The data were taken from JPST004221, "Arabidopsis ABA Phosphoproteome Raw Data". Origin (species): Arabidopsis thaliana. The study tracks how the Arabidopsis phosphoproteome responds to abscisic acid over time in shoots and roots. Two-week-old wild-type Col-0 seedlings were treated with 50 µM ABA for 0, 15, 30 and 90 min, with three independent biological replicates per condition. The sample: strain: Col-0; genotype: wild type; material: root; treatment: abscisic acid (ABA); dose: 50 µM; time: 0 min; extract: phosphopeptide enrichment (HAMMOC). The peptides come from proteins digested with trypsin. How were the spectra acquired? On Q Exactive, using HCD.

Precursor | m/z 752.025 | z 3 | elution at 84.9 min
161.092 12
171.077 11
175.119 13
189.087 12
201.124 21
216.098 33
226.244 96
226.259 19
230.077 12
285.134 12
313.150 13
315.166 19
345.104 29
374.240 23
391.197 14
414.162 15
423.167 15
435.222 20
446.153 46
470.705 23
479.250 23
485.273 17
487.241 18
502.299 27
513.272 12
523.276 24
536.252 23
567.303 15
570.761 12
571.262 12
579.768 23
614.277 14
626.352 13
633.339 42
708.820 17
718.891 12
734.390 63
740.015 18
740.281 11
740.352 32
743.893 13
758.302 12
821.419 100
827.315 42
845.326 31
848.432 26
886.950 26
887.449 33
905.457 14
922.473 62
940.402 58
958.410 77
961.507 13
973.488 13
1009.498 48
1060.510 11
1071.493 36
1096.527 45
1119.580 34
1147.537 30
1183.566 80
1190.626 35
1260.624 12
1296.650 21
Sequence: DNN[Deamidated]TPSQSIISSSTSTMQNLK [probable, 90%]; alternatively DN[Deamidated]NTPSQSIISSSTSTMQNLK [unlikely, 10%]
Modifications: deamidation on N3
Molecular formula: C90H152N26O39S
Monoisotopic mass: 2253.0431 Da
Intensity explained: 57%
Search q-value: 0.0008
Neutral mass: 2253.053 Da
Order not shown by the fragments: D1-N2, P5-Q7, N19-K21
Annotation under the best match: 161.092 -> int ST-CO, 171.077 -> int ST-H2O, 189.087 -> int ST, 201.124 -> int SI, 216.098 -> int SQ, 230.077 -> b2, 313.150 -> int PSQ, 345.104 -> b3, 374.240 -> y3, 446.153 -> b4, 485.273 -> y4-NH3, 502.299 -> y4, 626.352 -> int PSQSII, 633.339 -> y5, 734.390 -> y6, 740.281 -> b7-H2O, 758.302 -> b7, 821.419 -> y7, 827.315 -> b8-H2O, 845.326 -> b8, 922.473 -> y8, 940.402 -> b9-H2O, 958.410 -> b9, 1009.498 -> y9, 1071.493 -> b10, 1096.527 -> y10, 1183.566 -> y11, 1296.650 -> y12